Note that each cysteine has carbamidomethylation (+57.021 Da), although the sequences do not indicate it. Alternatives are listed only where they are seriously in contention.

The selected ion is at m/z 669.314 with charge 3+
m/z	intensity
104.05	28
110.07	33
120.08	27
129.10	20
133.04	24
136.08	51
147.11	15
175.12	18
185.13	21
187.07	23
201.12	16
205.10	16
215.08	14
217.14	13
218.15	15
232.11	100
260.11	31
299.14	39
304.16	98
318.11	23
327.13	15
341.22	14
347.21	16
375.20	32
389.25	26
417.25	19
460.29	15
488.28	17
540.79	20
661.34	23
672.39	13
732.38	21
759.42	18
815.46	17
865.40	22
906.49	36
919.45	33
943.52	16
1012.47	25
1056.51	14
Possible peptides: {"CVANFMQVHPDFGN[Deamidated]GIAK": "leaning"}
Measured neutral mass: 2004.920 Da
Peak identities:
- y1+, 147.11
- y2+, 218.15
- y9+, 919.45
- y10+, 1056.51
- b2+, 260.11
- y1-H2O+, 129.10
- y2-NH3+, 201.12
- y16-NH3++, 865.40
- a1+, 133.04
- a2+, 232.11
- imm M, 104.05
- imm H, 110.07
- imm F, 120.08

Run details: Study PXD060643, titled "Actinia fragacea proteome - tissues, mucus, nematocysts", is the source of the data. Biological source: Actinia fragacea. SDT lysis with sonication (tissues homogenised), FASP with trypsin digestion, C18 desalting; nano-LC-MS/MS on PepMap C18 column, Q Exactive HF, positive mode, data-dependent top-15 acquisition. Conditions of this sample: material: nematocysts; extract: SDT buffer protein extract, trypsin digest. Protease used: trypsin. MS/MS acquired on Q Exactive HF.